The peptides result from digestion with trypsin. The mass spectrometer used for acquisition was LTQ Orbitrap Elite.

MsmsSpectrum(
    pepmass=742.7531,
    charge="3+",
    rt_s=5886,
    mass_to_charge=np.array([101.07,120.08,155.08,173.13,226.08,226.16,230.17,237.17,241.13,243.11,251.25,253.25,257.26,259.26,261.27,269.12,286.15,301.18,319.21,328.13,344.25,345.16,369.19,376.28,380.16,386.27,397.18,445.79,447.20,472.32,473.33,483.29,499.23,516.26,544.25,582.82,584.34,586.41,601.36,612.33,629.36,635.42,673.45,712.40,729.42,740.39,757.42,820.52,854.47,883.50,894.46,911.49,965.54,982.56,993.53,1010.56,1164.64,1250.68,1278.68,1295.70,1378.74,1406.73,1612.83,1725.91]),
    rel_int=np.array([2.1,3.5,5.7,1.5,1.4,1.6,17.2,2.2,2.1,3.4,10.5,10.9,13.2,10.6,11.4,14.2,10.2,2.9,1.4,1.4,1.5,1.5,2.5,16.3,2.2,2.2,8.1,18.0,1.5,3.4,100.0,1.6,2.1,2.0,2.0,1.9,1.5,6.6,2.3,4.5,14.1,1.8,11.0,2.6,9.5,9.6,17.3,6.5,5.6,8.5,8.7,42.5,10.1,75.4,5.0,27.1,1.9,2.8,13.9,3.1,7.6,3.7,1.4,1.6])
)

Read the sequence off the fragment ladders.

Precursor m/z 742.7531 at 3+ works out to 2225.237 Da neutral mass.

Start at 19.018 (water plus a proton) and follow the y series from the C-terminus:
y1 376.28: +357.26 = K(+229.16)
y2 473.33: +97.05 = P
y3 586.41: +113.08 = L/I
y4 673.45: +87.04 = S
y5 820.52: +147.07 = F
From the last y ion to the intact peptide (MH+): 1405.72 = a gap that this step does not resolve

b-ion series, N-terminus onward, starting at 1.007 (a proton):
b1 386.27: +385.26 = R with the terminal +229.16
b3 629.36: +243.09 = a gap (could be D + Q, or E + N, or G + W, in either order)
b4 757.42: +128.06 = Q
b5 854.47: +97.05 = P
b6 911.49: +57.02 = G
b7 1010.56: +99.07 = V
b9 1164.64: +154.08 = a gap (could be G + P, in either order)
b10 1278.68: +114.04 = N
b11 1406.73: +128.05 = Q

From these steps alone: (+229.16)-R[gap 243.09]QPGV[gap 154.08]NQFSLPK(+229.16). I and L are not distinguished.

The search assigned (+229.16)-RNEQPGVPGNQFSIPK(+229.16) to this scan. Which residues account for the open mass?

243.09: NE, 243.086 by calculation
154.08: PG, 154.074 by calculation
The peptide's calculated mass is 2225.232 Da.

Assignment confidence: near certain
Labelled peaks: {"y2": 473.33, "a7": 982.56, "b6": 911.49, "b7": 1010.56, "b4": 757.42, "tag ion": 230.17, "y1": 376.28, "internal PGN": 269.12, "b3": 629.36, "b10": 1278.68, "y4": 673.45, "b4-NH3": 740.39, "a4": 729.42, "b6-NH3": 894.46, "a6": 883.50, "internal PGNQ": 397.18, "a11": 1378.74, "y3": 586.41, "y5": 820.52, "internal PG": 155.08, "b5": 854.47, "b7-NH3": 993.53, "b3-NH3": 612.33, "b11": 1406.73, "immonium F": 120.08, "internal NQ": 243.11, "a2": 472.32, "a10": 1250.68, "a3": 601.36, "y2^2+": 237.17, "b1": 386.27, "immonium Q": 101.07, "internal PGNQF": 544.25, "b9": 1164.64, "b9^2+": 582.82, "b2-NH3": 483.29, "internal GNQF": 447.20}